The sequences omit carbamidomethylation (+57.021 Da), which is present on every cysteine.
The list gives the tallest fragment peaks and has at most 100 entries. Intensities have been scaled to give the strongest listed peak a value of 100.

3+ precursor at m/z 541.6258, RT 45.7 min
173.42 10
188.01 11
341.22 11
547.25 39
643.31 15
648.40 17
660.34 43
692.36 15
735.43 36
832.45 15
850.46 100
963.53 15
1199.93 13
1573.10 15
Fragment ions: y6 = 648.40; y7 = 735.43; y8 = 850.46; b5 = 547.25; b6 = 660.34; y8-H2O = 832.45; b6-NH3 = 643.31; int. INI = 341.22
Candidate sequences: {"FGDINILDSSLLTSK": "very likely"}
PTMs: none
Elemental formula: C72H119N17O25
Monoisotopic mass: 1621.8563 Da
Precursor mass error: -0.5 ppm
Share of listed intensity explained: 78%
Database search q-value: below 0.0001
Measured neutral mass: 1621.856 Da
Order not fixed by the main ion series: F1-N5, S10-K15

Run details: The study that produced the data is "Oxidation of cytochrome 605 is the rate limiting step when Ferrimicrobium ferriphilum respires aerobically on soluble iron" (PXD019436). Sample from Ferrimicrobium acidiphilum DSM 19497. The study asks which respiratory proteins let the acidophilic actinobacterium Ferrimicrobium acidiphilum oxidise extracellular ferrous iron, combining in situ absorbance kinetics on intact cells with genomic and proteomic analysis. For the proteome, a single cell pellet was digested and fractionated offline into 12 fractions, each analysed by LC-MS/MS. Experimental condition: strain: DSM 19497; material: cells. Proteolysis was carried out with trypsin. Spectra were recorded on Orbitrap Fusion using HCD fragmentation.